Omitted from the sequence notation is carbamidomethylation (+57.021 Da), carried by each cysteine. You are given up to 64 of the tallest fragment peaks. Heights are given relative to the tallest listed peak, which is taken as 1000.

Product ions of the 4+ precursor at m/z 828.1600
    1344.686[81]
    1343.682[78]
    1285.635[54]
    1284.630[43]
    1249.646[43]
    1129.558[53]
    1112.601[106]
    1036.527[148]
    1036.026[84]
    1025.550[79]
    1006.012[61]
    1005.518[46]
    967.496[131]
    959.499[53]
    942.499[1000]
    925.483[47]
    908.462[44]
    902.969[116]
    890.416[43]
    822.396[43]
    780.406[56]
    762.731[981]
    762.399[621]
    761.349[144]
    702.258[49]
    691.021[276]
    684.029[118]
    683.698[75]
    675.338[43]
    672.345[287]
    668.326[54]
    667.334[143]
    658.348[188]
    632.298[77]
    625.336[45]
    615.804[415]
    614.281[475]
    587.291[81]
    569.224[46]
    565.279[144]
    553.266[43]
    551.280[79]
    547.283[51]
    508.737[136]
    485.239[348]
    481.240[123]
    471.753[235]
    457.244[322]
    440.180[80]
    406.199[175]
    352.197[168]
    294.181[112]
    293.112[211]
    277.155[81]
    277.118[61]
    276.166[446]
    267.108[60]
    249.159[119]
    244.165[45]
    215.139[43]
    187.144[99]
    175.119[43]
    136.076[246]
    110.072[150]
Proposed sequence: TPSHWSATRTLHEWLQQHGIPGLQGVDTR at M+1 0.90
Monoisotopic mass: 3307.6599 Da; Intensity explained: 47%; Bond coverage: 11 of 28; From protein: Multifunctional protein CAD (CAD, P27708); Location: 94-122; Neutral mass: 3308.611 Da (M+1 peak)
Ions assigned: 110.072 Imm-H, 175.119 y1, 276.166 y2, 352.197 internal TLH, 471.753 y9²⁺, 481.240 internal TLHE, 547.283 y5, 625.336 y12²⁺, 675.338 y6, 691.021 y18³⁺, 762.399 y20³⁺, 762.731 y20³⁺ M+1, 902.969 y16²⁺, 942.499 y9, 967.496 y17²⁺, 1036.026 y18²⁺, 1036.527 y18²⁺ M+1, 1112.601 y11

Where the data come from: Biological source: Homo sapiens. Fragmentation method: HCD.